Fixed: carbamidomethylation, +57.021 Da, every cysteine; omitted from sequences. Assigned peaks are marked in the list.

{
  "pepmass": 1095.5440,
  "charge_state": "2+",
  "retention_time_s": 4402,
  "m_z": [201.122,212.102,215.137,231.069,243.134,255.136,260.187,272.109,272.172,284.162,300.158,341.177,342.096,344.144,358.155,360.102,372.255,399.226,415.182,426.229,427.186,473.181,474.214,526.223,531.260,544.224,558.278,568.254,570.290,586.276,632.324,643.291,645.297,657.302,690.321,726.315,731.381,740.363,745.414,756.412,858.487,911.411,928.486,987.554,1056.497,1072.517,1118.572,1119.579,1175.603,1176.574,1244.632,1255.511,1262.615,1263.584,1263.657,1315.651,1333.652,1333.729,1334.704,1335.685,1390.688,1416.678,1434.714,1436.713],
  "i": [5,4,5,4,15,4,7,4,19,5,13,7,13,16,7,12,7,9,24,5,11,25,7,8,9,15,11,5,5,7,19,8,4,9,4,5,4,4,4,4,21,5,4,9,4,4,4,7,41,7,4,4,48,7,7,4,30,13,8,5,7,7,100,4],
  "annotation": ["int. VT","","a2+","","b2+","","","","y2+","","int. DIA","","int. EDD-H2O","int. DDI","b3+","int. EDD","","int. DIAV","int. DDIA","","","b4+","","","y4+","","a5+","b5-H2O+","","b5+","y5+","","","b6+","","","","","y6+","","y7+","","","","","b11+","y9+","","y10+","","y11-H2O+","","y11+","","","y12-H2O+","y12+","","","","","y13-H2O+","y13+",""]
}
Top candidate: IEDDIAVTASGMELLTCVPR, 0.99
Theoretical neutral mass: 2189.0708 Da; Matched intensity: 70%; Backbone bonds with an ion: 15 of 19

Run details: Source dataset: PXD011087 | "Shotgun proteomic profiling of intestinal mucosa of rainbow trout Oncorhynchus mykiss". This one is from Oncorhynchus mykiss. Rainbow trout were bath-exposed to Yersinia ruckeri biotype 1 (CSF007-82) or biotype 2 (A7959-11), or mock-exposed to sterile broth, and the posterior intestinal mucosa was sampled to profile proteome changes. Pools of three fish form three biological replicates per group; these runs are the information-dependent acquisition runs at 3 days post exposure. Sample details: material: posterior intestinal mucosa; treatment: Yersinia ruckeri biotype 1 (CSF007-82) bath exposure; time: 3 days post exposure; extract: FASP tryptic digest. Proteins were cut into peptides with trypsin. Instrument: TripleTOF 5600.